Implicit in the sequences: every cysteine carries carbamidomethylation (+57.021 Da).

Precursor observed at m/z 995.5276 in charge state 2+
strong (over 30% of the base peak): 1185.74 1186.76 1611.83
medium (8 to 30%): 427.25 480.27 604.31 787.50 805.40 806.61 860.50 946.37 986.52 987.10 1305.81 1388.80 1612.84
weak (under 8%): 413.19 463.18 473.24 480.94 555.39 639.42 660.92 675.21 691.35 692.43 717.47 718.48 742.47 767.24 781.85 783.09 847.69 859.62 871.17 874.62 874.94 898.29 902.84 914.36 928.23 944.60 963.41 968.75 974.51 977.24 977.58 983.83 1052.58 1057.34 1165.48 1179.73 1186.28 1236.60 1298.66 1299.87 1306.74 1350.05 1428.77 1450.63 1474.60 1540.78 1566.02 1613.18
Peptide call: YSKPSELPNGSIIGTASLR
Confidence: 0.90
Also possible: -
Molecular formula: C87H144N24O29; Calculated monoisotopic mass: 1989.0531 Da; Mass error: -6.3 ppm; Matched intensity: 41%; Backbone bonds with an ion: 6 of 18; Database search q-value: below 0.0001; Observed mass: 1989.041 Da; Order not shown by the fragments: Y1-K3, P4-E6, P8-N9, G10-I12, G14-R19
Peak assignments:
y6: 604.31
y7: 717.47
y10: 974.51
y12: 1185.74
y13: 1298.66
y16: 1611.83
y16(2+): 806.61
b6: 692.43
b7: 805.40
b6-NH3: 675.21
b7-H2O: 787.50
precursor-H2O(2+): 986.52
y16+i: 1612.84

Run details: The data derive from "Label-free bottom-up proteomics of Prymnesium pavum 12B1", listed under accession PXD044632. Organism of origin: Prymnesium parvum. Conditions of this sample: strain: 12B1; material: lyophilized cell pellet; extract: tryptic peptides (urea/SDS lysate). Protein digestion was performed with trypsin. Fragmentation: CID; instrument: Orbitrap Fusion. Fragment masses are of low resolution, good to about 0.5 m/z.